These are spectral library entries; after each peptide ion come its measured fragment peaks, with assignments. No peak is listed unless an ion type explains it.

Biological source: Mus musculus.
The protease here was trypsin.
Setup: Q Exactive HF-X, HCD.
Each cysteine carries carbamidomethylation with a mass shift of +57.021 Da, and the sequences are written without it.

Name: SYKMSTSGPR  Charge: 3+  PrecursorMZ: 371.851
104.053 (443)(imm(M))  136.076 (170)(imm(Y))  175.119 (544)(y1)  223.109 (906)(a2)  255.148 (147)(y2-NH3)  272.172 (289)(y2)
329.193 (502)(y3)  416.228 (999)(y4)  432.225 (163)(y8^2+)  510.236 (170)(b4)
Posterior probability: 99%